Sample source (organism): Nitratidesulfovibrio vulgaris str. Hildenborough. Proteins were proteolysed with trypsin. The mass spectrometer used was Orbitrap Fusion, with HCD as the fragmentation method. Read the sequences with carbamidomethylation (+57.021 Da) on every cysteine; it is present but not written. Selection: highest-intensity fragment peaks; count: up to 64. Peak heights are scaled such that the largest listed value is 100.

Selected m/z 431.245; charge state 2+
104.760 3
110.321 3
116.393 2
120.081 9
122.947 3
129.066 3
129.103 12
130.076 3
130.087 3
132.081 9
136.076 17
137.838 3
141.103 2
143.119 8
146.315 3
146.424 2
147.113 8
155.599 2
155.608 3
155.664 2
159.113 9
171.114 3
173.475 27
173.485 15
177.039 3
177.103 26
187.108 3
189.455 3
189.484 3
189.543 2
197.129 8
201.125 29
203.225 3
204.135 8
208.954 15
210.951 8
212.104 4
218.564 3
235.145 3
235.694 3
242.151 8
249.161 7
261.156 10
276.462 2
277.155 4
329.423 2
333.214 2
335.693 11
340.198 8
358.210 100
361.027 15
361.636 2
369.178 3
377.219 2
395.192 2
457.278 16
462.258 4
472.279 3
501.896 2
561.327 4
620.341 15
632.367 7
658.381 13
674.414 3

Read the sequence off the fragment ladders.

Since the precursor at m/z 431.245 has charge 2+, its neutral mass is 860.475 Da.

y series from the C-terminal end, starting value H2O + H+ (19.018):
y1 147.113: +128.095 = K
y2 204.135: +57.022 = G
y3 261.156: +57.021 = G
y4 358.210: +97.054 = P
y5 457.278: +99.068 = V
y6 620.341: +163.063 = Y
Difference between MH+ and the last y ion: 241.14 = a mass that would fit L/I + Q

b series read N-terminus first; origin at a proton (1.007):
b ion 129.066: +128.059 = a mass that would fit Q, or A + G
b ion 242.151: +113.085 = L/I

The steps fix (128.059 Da)LYVPGGK, where a mass stands for residues that they leave open. Any L could be I.

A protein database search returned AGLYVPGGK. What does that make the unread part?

AG weighs 128.059, for the gap of 128.059.
Whole peptide: calculated 860.476 Da, measured 860.475.

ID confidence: firm
Interpreted peaks: b2 at 129.066 | y1-H2O at 129.103 | y1-NH3 at 130.087 | immonium Y at 136.076 | y1 at 147.113 | y2-NH3 at 187.108 | y2 at 204.135 | PGG internal at 212.104 | b3 at 242.151 | y3 at 261.156 | y4-H2O at 340.198 | y4 at 358.210 | y5 at 457.278 | y6 at 620.341